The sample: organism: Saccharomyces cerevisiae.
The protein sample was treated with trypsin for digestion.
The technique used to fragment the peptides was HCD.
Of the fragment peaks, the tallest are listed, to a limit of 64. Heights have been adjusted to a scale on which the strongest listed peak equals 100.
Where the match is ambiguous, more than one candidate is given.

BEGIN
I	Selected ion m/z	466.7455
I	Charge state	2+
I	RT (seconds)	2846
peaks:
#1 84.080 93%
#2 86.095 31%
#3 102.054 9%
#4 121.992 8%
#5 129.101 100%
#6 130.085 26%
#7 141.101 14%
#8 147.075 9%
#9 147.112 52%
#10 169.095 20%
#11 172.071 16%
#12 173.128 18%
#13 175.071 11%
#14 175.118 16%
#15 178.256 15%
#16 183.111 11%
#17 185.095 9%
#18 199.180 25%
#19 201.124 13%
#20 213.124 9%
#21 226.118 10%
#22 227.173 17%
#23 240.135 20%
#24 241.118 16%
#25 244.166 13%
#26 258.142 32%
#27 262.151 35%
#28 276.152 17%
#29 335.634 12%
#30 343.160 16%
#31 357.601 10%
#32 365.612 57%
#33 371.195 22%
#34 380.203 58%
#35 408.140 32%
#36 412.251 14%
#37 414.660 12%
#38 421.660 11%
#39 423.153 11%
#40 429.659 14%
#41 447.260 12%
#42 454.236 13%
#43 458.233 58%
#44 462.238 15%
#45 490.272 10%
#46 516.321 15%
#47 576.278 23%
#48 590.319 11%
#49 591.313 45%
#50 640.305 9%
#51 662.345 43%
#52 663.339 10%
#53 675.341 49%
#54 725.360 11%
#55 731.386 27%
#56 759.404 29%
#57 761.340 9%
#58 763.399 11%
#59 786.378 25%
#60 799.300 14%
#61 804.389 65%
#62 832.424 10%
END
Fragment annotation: 84.08 is K-NH3 immonium | 102.05 is E immonium | 129.10 is y1-H2O+ | 130.09 is y1-NH3+ | 147.11 is y1+ | 240.14 is b2-H2O+ | 241.12 is b2-NH3+ | 258.14 is b2+ | 276.15 is y2+ | 343.16 is int(EVN) | 454.24 is b4-NH3+ | 458.23 is prec-NH3++ | 462.24 is y3+ | 576.28 is y4+ | 640.31 is b5-NH3+ | 675.34 is y5+ | 786.38 is b6+ | 804.39 is y6+
Call: KEVNWEK [almost certain]
Mods: none
Elemental formula: C42H65N11O13
Monoisotopic mass: 931.4763 Da
Mass error: +0.1 ppm
Intensity explained: 44%